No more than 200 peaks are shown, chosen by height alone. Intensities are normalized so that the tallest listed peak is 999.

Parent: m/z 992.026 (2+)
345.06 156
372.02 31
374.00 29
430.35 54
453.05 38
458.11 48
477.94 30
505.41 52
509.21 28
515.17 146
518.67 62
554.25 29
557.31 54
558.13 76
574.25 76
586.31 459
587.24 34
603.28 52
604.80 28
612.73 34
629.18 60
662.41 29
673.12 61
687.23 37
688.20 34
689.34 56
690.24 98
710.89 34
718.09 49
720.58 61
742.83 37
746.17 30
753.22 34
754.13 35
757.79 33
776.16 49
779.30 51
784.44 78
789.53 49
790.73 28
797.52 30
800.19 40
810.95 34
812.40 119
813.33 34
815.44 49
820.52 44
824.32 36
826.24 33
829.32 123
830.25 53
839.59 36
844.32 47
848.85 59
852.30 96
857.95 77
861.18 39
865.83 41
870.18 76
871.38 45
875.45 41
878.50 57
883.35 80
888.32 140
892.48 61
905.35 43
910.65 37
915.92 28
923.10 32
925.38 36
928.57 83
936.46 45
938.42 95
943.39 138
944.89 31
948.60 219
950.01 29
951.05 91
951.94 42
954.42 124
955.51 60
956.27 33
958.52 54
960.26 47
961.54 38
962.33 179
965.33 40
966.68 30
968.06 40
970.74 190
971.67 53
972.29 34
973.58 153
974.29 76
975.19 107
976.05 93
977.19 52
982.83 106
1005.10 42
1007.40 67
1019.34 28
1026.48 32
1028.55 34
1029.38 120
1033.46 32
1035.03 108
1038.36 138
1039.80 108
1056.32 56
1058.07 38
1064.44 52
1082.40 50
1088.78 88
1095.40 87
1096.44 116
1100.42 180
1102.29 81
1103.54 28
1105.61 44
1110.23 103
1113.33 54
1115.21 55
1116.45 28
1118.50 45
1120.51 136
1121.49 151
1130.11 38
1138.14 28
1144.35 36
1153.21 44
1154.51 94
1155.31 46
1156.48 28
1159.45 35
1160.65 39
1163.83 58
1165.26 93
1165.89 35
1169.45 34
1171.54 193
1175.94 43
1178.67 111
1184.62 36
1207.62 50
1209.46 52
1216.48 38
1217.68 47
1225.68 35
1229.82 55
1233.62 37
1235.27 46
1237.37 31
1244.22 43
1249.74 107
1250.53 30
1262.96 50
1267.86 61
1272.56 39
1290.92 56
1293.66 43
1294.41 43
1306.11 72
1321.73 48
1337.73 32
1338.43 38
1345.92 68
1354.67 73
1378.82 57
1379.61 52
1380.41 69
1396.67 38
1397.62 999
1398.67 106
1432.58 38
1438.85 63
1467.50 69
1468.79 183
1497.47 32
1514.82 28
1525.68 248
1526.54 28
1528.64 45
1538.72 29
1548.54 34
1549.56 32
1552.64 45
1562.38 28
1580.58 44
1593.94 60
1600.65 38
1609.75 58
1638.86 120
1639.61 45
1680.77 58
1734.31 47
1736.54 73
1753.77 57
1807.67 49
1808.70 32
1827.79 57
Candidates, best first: {"[+229.1629]-DLGAPQ[+0.9840]AAAEAELAAAQR": "98%"}
Molecular formula: C81[13C]4H140N23[15N]O30 | Calculated mass: 1982.0272 Da | Matched intensity: 31% | Cleavages seen: 14 of 17 | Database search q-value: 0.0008 | Organism: Homo sapiens | Observed mass: 1982.037 Da
Annotated peaks:
ion	m/z
b1	345.06
b2	458.11
b3	515.17
b4	586.31
b4 isotope	587.24
b6	812.40
b6 isotope	813.33
y8	829.32
y8 isotope	830.25
b7	883.35
b8-H2O	936.46
b8	954.42
b8 isotope	955.51
y9	958.52
p-H2O++	982.83
y10	1029.38
y11	1100.42
b10	1154.51
y12	1171.54
b11-H2O	1207.62
b11	1225.68
b12	1354.67
y14	1397.62
y14 isotope	1398.67
y15	1468.79
y16	1525.68
y16 isotope	1526.54
b14	1538.72
b15	1609.75
y17	1638.86
b16	1680.77

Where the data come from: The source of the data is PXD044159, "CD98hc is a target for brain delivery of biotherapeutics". Species of origin: Homo sapiens. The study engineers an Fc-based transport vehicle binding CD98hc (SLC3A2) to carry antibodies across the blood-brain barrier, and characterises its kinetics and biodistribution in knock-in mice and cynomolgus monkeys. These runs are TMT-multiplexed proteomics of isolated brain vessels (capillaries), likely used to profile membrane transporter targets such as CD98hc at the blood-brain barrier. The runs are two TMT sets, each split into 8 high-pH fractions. The enzyme used for digestion was trypsin. MS/MS on Orbitrap Fusion, fragmentation by CID. Low-resolution MS/MS; allow 0.5 m/z on fragment masses.